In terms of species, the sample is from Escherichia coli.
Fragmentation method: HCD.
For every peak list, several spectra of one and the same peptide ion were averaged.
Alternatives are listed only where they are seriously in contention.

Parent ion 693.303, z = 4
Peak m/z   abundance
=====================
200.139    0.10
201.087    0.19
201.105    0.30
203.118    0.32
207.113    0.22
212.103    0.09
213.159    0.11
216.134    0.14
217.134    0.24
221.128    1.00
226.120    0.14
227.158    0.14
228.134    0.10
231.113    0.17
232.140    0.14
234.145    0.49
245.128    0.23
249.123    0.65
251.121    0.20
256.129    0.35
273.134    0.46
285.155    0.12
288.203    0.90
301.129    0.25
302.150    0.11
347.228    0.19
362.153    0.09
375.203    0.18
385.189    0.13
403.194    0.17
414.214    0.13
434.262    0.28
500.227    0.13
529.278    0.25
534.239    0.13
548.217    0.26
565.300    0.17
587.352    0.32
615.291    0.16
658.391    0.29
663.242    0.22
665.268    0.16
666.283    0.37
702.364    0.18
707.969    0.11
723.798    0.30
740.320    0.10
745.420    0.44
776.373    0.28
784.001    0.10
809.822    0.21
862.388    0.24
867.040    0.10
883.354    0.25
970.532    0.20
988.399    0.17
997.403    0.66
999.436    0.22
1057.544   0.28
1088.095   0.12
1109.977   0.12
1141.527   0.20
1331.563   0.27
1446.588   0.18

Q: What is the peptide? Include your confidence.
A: TATFMPKPMFGDN[Deamidated]GSGMHC[Carbamidomethyl]HMSLSK [almost certain]

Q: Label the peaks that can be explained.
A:
997.403	y18++
234.145	y2
666.283	y12++
256.129	b3-H2O
723.798	y13++
434.262	y4
1331.563	y12
548.217	internal-PMFGD
883.354	y16++
862.388	y7
663.242	internal-PMFGDN[Deamidated]
809.822	y15++
347.228	y3
702.364	y6
1446.588	y13
403.194	b4-H2O
565.300	y5
988.399	y18-H2O++
665.268	y18+++
216.134	y2-H2O
500.227	y8++
534.239	b5-H2O
1109.977	y20++
707.969	y19+++
740.320	y20+++
784.001	y21+++

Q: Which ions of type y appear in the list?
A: y2, y3, y4, y5, y6, y7, y8, y12, y13, y15, y16, y18, y19, y20 and y21.

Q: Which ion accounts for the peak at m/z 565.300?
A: It is y5 at m/z 565.300: the last 5 residues (MSLSK), charge 1+.